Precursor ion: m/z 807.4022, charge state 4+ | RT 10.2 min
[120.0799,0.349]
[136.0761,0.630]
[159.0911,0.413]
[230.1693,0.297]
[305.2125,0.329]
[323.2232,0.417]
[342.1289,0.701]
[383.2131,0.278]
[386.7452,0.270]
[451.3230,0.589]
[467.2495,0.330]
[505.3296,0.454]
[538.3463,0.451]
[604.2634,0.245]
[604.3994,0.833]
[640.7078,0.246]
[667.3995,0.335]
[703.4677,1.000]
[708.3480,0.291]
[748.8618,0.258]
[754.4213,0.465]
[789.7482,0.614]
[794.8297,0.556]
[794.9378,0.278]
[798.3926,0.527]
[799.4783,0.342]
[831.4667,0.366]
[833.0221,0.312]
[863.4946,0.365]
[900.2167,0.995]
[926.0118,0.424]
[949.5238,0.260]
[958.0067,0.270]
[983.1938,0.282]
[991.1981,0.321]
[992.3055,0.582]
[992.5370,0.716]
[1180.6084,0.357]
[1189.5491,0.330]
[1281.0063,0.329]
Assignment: (+304.21)-VTVVC(+57.02)EPEDYVVVSTEM(+15.99)QSSESK(+304.21)
Confidence: probable
Modifications: a TMTpro tag on the N-terminus, carbamidomethylation on C5, oxidation on M17 and a TMTpro tag on K23
Calculated monoisotopic mass: 3225.5918 Da
Error: -3.8 ppm
Explained intensity: 41%
Bond coverage: 9 of 22
Residues the ladder does not order: V1-T2, P7-S19
Annotated peaks: 451.3230 [y1], 538.3463 [y2], 667.3995 [y3], 754.4213 [y4], 505.3296 [b2], 604.3994 [b3], 703.4677 [b4], 863.4946 [b5], 992.5370 [b6], 342.1289 [PED internal], 604.2634 [PEDYV internal], 136.0761 [Y immonium], 305.2125 [tag ion]

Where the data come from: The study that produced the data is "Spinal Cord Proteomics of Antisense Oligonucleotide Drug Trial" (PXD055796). organism=Homo sapiens. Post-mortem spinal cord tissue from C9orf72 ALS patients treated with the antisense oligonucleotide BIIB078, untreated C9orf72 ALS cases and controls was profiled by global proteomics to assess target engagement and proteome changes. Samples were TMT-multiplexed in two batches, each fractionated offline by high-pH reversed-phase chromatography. The sample: run type: fraction series; material: spinal cord tissue; extract: high-pH reversed-phase peptide fraction; fraction: 60. Peptides were generated by digestion with trypsin. Instrument: Orbitrap Astral, HCD.